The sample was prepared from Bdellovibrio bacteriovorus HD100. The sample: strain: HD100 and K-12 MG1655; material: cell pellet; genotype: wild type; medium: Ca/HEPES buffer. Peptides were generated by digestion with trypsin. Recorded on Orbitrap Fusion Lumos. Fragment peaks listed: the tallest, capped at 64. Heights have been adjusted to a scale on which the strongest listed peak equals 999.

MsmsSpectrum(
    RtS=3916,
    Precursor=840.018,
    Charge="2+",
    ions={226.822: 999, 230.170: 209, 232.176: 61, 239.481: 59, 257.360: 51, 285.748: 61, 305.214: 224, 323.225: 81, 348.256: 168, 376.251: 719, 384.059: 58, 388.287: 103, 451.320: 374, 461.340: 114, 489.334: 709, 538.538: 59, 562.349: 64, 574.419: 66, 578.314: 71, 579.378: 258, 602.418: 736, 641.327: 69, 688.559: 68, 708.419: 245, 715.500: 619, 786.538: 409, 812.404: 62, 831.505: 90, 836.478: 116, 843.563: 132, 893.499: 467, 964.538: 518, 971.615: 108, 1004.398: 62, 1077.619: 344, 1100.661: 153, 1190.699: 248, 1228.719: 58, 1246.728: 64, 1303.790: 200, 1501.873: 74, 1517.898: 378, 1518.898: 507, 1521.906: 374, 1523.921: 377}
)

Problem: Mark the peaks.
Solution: 451.320 y1, 579.378 y2, 708.419 y3, 836.478 y4, 893.499 y5, 964.538 y6, 1077.619 y7, 1190.699 y8, 1303.790 y9, 376.251 b1, 489.334 b2, 602.418 b3, 715.500 b4, 786.538 b5, 843.563 b6, 971.615 b7, 1100.661 b8, 1228.719 b9, 562.349 y2-NH3, 348.256 a1, 461.340 a2, 574.419 a3, 831.505 p-NH3^2, 305.214 tag ion

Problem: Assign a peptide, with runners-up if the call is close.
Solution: [TMTpro]-AILLAGQEQK[TMTpro]
Match probability: 99%

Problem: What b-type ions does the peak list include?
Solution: b1, b2, b3, b4, b5, b6, b7, b8 and b9.

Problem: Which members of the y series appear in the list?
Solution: y1, y2, y3, y4, y5, y6, y7, y8 and y9.